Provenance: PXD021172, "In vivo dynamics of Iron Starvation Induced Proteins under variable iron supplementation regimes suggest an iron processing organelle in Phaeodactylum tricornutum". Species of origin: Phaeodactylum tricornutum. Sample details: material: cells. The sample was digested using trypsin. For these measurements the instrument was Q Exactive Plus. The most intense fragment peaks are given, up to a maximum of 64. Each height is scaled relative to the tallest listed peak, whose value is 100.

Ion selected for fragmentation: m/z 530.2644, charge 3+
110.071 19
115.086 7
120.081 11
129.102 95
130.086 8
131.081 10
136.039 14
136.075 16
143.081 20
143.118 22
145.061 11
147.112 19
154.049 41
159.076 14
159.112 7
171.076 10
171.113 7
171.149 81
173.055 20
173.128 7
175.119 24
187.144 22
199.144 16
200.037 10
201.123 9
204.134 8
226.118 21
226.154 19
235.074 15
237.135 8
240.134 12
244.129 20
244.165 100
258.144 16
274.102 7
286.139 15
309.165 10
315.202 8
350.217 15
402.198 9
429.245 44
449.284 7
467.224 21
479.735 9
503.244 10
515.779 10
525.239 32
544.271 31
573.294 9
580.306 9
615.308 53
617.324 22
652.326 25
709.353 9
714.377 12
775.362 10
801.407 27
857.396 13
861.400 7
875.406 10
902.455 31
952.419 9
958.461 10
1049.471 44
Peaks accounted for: y2 at 244.17, y1-H2O at 129.10, y7 at 615.31, y5 at 429.25, y6 at 544.27, y10 at 902.46, y9 at 801.41, y14 2+ at 652.33, int(GAP) at 226.12, b2 at 173.06, y1 at 147.11, y2-H2O at 226.15, a3 at 258.14, b3 at 286.14, b9-H2O at 857.40, y8 at 714.38, a2 at 145.06, b9 at 875.41, y11 2+ at 515.78, y12 2+ at 573.29, int(SADK) at 402.20, y1-NH3 at 130.09, y3 at 315.20, int(SAD) at 274.10
Peptide: DGLSADKTSVADGGAPK
Match confidence: secure, 99%
Could also be: none
PTMs: none
Formula: C65H109N19O27
Precursor mass error: -1.7 ppm
Intensity explained: 48%
Bonds covered: 13 of 16
Observed mass: 1587.771 Da
Order not shown by the fragments: D1-G2, S4-A5